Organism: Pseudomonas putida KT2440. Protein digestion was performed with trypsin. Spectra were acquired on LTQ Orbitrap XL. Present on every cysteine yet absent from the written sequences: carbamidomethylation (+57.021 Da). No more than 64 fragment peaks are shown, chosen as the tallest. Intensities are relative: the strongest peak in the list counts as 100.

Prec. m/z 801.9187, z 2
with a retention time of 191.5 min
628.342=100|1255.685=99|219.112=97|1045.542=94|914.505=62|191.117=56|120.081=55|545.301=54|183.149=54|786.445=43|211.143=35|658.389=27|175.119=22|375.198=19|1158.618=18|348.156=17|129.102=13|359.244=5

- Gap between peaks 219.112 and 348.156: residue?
  The observed gap, 129.044, agrees with the residue mass of glutamate (E), 129.043.

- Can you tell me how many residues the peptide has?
  It has 14 residues.

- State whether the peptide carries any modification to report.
  No, there is none to report.

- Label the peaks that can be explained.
  175.119 [y1], 375.198 [y3], 545.301 [y5], 658.389 [y6], 786.445 [y7], 914.505 [y8], 1045.542 [y9], 1158.618 [y10], 1255.685 [y11], 628.342 [y11++], 219.112 [b2], 348.156 [b3], 191.117 [a2], 183.149 [int PI-CO], 211.143 [int PI], 120.081 [F immonium]

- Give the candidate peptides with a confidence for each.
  {"FAEPIMQQLGLAER": "99%"}

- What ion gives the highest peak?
  The peak at m/z 628.342 belongs to y11++, i.e. the last 11 residues (PIMQQLGLAER), charge 2+.

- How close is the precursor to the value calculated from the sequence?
  The calculated m/z equals 801.9191; accordingly, the error equals -0.4 ppm.

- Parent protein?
  N-acetylmuramic acid 6-phosphate phosphatase (mupP, Q88M11), residues 116 to 129.

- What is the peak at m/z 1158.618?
  m/z 1158.618 is assigned as y10, that is, the last 10 residues (IMQQLGLAER), charge 1+.